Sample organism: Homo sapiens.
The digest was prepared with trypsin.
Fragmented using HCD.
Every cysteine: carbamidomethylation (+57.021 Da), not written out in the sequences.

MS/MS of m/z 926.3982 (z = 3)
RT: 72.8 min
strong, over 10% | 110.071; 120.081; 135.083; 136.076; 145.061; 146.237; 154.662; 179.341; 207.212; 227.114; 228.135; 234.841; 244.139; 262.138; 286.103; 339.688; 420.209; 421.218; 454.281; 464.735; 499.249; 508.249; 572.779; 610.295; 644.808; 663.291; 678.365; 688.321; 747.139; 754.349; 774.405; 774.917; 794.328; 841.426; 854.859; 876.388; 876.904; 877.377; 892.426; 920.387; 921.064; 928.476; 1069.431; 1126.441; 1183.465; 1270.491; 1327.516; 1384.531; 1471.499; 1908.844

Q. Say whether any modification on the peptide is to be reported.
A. No modification to report.

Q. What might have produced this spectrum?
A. SRPLSHYSSFGSSGGSGGGSMMGGESADK - very strong

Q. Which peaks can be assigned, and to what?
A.
110.071  H immonium
120.081  F immonium
136.076  Y immonium
145.061  internal-GS
227.114  b(2)-NH3
244.139  b(2)
262.138  y(2)
339.688  b(6) 2+
420.209  y(4)
421.218  b(7) 2+
454.281  b(4)
464.735  b(8) 2+
499.249  b(9)-H2O 2+
508.249  b(9) 2+
572.779  b(10)-H2O 2+
610.295  b(11) 2+
644.808  b(12)-H2O 2+
663.291  y(7)
678.365  b(6)
688.321  b(13)-H2O 2+
754.349  b(15) 2+
794.328  y(8)
841.426  b(7)
920.387  p-H2O 3+
928.476  b(8)
1069.431  y(11)
1126.441  y(12)
1183.465  y(13)
1270.491  y(14)
1327.516  y(15)
1384.531  y(16)

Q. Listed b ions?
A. b2, b4, b6, b7, b8, b9, b11 and b15.